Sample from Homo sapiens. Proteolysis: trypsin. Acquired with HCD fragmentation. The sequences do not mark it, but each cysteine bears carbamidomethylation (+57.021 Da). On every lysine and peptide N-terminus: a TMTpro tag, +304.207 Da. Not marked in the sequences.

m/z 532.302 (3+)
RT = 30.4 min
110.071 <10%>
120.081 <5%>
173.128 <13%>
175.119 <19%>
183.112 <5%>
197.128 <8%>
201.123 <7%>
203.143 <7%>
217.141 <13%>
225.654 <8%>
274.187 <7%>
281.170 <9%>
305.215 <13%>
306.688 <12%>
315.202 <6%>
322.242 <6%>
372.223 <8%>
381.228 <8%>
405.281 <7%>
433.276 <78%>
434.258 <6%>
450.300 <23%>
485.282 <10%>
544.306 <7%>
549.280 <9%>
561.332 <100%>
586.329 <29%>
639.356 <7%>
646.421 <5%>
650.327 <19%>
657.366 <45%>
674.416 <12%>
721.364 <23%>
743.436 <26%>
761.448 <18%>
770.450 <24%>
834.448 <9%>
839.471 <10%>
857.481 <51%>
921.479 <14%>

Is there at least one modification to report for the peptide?
Yes. To be listed: oxidation on M9.

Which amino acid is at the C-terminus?
Residue: arginine (R).

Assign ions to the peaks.
ion	m/z
internal IS-CO	173.128
y1	175.119
internal IS-H2O	183.112
internal IS	201.123
y2	274.187
cleaved tag	305.215
a1	405.281
b1	433.276
y4-CH4SO	485.282
b2-NH3	544.306
y4	549.280
b2	561.332
y5-CH4SO	586.329
a3	646.421
y5	650.327
y6-CH4SO	657.366
b3	674.416
y6	721.364
b4-H2O	743.436
b4	761.448
y7-CH4SO	770.450
y7	834.448
y8-CH4SO	857.481
y8	921.479

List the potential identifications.
QQISLATQM[Oxidation]VR, confident

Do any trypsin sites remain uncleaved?
Zero missed sites.